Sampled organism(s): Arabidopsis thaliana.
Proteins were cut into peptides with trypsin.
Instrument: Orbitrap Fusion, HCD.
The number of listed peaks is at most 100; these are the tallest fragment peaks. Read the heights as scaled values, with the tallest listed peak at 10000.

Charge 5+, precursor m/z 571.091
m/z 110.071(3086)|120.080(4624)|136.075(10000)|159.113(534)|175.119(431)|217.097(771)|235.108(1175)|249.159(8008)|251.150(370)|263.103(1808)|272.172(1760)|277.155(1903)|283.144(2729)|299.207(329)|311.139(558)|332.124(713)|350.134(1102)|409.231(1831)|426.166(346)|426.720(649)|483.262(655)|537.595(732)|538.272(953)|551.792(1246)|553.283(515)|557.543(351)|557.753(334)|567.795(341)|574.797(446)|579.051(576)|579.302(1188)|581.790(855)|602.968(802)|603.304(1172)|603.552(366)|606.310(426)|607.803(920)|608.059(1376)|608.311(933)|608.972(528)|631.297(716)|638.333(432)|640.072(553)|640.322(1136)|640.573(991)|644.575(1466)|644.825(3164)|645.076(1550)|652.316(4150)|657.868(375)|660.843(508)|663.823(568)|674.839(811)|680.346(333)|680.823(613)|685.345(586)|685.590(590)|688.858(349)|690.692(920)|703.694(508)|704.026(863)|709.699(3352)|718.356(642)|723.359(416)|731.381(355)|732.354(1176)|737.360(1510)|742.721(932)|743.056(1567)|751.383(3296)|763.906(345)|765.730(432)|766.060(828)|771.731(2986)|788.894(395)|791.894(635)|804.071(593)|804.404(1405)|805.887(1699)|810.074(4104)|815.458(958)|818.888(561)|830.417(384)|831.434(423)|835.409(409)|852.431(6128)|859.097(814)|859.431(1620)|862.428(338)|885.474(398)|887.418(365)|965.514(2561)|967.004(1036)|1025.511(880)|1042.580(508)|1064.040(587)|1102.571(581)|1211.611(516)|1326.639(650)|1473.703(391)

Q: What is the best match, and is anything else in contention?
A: LYFDSVGHYSRPDVLHLTVNEHPR (prob. 99%)

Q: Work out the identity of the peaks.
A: {"y1": 175.119, "y2": 272.172, "y3": 409.231, "y4": 538.272, "y5": 652.316, "y6": 751.383, "y7": 852.431, "y7^2": 426.720, "y8": 965.514, "y8^2": 483.262, "y9": 1102.571, "y9^2": 551.792, "y11^2": 657.868, "y13^2": 763.906, "y15^2": 885.474, "y16^2": 967.004, "y17^3": 690.692, "y18^2": 1064.040, "y18^3": 709.699, "y19^3": 742.721, "y20^3": 771.731, "y21^3": 810.074, "y22^3": 859.097, "b2": 277.155, "b14^2": 818.888, "y7-NH3": 835.409, "a2": 249.159, "int. FD-CO": 235.108, "int. LH": 251.150, "int. FD": 263.103, "int. YF-CO": 283.144, "int. YF": 311.139, "int. FDS-H2O": 332.124, "int. FDS": 350.134, "int. YFD": 426.166, "imm(H)": 110.071, "imm(F)": 120.080, "imm(Y)": 136.075, "y19^3 iso1": 743.056, "y22^3 iso1": 859.431}

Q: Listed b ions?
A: b2 and b14.

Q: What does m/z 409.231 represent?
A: Identity of m/z 409.231: y3 - the last 3 residues (HPR), charge 1+.

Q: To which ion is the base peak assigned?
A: That peak, m/z 136.075, is imm(Y): the immonium ion of tyrosine.

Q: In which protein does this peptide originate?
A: Nitrilase 1 (NIT1, P32961), residues 305 to 328; number of other genes with the same peptide: 1.